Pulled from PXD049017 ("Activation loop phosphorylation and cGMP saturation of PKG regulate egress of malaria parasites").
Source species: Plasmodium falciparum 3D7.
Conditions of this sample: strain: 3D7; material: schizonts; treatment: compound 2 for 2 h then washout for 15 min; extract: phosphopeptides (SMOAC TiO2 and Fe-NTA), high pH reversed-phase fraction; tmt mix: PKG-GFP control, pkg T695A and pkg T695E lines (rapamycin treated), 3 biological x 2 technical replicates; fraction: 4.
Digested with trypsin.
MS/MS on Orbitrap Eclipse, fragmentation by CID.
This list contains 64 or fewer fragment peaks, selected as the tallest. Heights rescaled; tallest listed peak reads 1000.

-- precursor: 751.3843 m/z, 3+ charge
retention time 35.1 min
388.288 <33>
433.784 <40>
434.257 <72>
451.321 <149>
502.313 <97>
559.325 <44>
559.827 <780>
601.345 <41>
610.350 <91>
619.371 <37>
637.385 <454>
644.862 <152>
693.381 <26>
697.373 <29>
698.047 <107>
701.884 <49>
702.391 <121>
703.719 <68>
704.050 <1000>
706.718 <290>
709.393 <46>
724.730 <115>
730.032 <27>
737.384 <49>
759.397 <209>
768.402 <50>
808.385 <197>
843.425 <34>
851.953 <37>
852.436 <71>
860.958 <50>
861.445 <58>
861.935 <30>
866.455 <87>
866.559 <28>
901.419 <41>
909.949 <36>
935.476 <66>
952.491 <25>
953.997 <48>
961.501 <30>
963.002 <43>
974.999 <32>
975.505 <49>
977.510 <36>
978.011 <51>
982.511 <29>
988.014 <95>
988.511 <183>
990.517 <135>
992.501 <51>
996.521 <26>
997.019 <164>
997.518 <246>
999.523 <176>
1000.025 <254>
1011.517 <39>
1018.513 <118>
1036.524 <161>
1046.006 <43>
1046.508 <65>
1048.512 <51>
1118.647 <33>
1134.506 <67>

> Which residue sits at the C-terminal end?
K, that is, lysine.

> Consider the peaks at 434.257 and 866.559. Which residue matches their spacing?
They sit 432.302 apart, and that matches lysine (K) with a TMTpro tag (residue mass 432.302).

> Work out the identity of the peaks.
433.78 = b2++ | 434.26 = b1 | 451.32 = y1 | 502.31 = b3++ | 559.83 = b4++ | 601.35 = b5-H2O++ | 610.35 = b5++ | 619.37 = y3-H2O | 637.39 = y3 | 644.86 = b6-H3PO4++ | 701.88 = b7-H3PO4++ | 759.40 = b8-H3PO4++ | 808.39 = b8++ | 852.44 = b10-H3PO4++ | 860.96 = y10-H3PO4++ | 866.46 = y5 | 866.56 = b2 | 901.42 = b10++ | 909.95 = y10++ | 935.48 = y6-H3PO4 | 1036.52 = y7-H3PO4 | 1118.65 = b4 | 1134.51 = y7

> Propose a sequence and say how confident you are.
1. [+304.2071]-EK[+304.2071]HDTS[+79.9663]NDGEK[+304.2071], 0.95

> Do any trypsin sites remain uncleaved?
Uncut after K2; total 1.

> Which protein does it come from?
WD repeat-containing protein, putative (PF3D7_1228800, Q8I5D0), residues 1591 to 1601.